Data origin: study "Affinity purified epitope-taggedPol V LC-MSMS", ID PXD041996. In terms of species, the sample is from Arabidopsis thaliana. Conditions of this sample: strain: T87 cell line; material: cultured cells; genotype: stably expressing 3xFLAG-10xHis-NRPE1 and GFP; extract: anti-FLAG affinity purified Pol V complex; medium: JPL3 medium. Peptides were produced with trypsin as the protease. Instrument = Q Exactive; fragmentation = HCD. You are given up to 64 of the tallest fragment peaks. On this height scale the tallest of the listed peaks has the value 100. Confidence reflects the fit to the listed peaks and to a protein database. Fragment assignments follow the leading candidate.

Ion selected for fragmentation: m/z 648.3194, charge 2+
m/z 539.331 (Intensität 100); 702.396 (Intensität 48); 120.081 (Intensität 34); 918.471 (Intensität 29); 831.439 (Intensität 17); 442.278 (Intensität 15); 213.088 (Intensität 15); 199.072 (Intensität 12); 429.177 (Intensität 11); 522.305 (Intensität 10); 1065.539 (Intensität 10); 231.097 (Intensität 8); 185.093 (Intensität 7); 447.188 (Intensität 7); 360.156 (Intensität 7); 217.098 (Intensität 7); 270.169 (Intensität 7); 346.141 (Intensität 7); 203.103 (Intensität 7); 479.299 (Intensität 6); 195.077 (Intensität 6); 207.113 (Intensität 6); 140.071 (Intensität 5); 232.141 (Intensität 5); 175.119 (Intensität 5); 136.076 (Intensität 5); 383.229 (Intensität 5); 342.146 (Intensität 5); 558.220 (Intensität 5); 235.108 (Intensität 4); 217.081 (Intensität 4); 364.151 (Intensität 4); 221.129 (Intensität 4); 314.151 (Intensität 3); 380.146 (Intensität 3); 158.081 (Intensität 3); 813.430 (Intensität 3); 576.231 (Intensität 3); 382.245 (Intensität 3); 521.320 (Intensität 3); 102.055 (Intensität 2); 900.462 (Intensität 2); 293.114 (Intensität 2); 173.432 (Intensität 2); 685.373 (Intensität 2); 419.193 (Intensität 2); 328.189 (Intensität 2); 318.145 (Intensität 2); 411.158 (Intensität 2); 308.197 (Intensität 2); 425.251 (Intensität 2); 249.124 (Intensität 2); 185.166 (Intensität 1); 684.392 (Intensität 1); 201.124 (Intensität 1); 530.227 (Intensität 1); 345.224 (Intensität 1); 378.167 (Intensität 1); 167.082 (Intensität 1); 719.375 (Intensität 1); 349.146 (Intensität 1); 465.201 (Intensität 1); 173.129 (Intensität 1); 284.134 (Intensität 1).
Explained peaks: 175.119: y1; 232.141: y2; 345.224: y3; 442.278: y4; 539.331: y5; 270.169: y5^2; 702.396: y6; 831.439: y7; 918.471: y8; 1065.539: y9; 231.097: b2; 378.167: b3; 465.201: b4; 425.251: y4-NH3; 522.305: y5-NH3; 685.373: y6-NH3; 813.430: y7-H2O; 900.462: y8-H2O; 213.088: b2-H2O; 360.156: b3-H2O; 447.188: b4-H2O; 576.231: b5-H2O; 102.055: a1; 203.103: a2; 199.072: internal-SE-H2O; 207.113: internal-FS-CO; 217.081: internal-SE; 217.098: internal-FS-H2O; 221.129: internal-TF-CO; 235.108: internal-FS; 249.124: internal-TF; 293.114: internal-EY; 308.197: internal-PPL; 346.141: internal-FSE-H2O; 364.151: internal-FSE; 380.146: internal-SEY; 120.081: Imm-F; 136.076: Imm-Y
Suggested sequence: ETFSEYPPLGR (99%)
PTMs: none
Explained intensity: 83%
Bond coverage: 9 of 10
Measured neutral mass: 1294.624 Da
Cleavage: one end was not made by the enzyme
Residues whose order the peaks leave open: E1-T2